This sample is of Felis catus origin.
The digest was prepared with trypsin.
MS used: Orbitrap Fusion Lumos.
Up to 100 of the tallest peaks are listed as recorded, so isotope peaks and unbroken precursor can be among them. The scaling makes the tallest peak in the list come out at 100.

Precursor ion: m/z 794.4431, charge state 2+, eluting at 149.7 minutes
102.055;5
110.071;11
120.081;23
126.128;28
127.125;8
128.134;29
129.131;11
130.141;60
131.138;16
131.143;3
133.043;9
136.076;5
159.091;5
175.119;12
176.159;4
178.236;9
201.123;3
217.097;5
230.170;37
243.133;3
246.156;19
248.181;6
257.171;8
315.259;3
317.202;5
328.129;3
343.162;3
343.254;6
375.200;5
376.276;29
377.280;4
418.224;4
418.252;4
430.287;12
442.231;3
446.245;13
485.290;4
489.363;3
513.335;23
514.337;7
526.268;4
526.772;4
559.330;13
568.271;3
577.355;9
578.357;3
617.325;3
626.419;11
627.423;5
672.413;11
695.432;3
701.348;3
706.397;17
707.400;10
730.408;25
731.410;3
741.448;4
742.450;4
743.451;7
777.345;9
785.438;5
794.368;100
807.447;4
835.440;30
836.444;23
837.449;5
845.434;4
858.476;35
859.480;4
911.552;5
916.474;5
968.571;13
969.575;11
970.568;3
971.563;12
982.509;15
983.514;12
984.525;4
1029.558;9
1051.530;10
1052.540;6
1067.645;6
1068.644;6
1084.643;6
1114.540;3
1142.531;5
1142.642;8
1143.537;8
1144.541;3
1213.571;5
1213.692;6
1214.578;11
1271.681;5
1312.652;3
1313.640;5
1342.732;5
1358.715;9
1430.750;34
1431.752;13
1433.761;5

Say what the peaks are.
175.119: y1, 246.156: y2, 375.200: y3, 617.325: y5, 730.408: y6, 845.434: y7, 916.474: y8, 1029.558: y9, 1142.642: y10, 1271.681: y11, 317.202: b1, 446.245: b2, 559.330: b3, 672.413: b4, 743.451: b5, 858.476: b6, 971.563: b7, 1084.643: b8, 1213.692: b9, 1342.732: b10, 418.252: a2, 785.438: p-H2O²⁺, 102.055: imm(E), 230.170: whole tag, 126.128: reporter ion, 127.125: reporter ion, 128.134: reporter ion, 129.131: reporter ion, 130.141: reporter ion, 131.138: reporter ion, 131.143: reporter ion, 731.410: y6 iso1, 859.480: b6 iso1

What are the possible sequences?
(tmt)-SELLADILEEAR (0.99)

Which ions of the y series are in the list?
y1, y2, y3, y5, y6, y7, y8, y9, y10 and y11.

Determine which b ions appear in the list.
b1, b2, b3, b4, b5, b6, b7, b8, b9 and b10.

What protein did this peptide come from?
Trans-1,2-dihydrobenzene-1,2-diol dehydrogenase (BAX, A0ABI7Y8B6), residues 312 to 323.